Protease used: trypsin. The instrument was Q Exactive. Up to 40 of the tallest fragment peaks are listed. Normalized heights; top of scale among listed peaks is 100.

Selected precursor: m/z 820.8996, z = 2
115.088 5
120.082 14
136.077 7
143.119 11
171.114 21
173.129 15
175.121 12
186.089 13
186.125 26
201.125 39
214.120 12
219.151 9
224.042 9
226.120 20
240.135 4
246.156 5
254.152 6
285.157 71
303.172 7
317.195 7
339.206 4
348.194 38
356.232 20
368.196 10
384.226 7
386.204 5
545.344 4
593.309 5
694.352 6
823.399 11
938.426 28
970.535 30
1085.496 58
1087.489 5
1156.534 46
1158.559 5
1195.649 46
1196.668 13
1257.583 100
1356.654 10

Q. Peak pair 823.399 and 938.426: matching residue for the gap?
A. The difference is 115.027, which corresponds to aspartate (D), residue mass 115.027.

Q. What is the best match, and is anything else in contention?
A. VANVTAFDETFEAAR
Posterior probability: 99%

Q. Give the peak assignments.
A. {"120.082": "imm F", "143.119": "a2", "171.114": "b2", "173.129": "int(VT-CO)", "175.121": "y1", "186.089": "int(AN)", "186.125": "int(NV-CO)", "201.125": "int(VT)", "214.120": "int(NV)", "246.156": "y2", "285.157": "b3", "317.195": "y3", "356.232": "a4", "384.226": "b4", "386.204": "int(ANVT)", "593.309": "y5", "694.352": "y6", "823.399": "y7", "938.426": "y8", "1085.496": "y9", "1156.534": "y10", "1257.583": "y11", "1356.654": "y12"}

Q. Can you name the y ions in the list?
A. y1, y2, y3, y5, y6, y7, y8, y9, y10, y11 and y12.

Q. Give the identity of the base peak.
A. Peak m/z 1257.583 -> y11: the last 11 residues (TAFDETFEAAR), charge 1+.

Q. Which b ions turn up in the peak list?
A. b2, b3 and b4.

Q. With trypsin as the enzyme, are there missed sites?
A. Missed cleavages: none.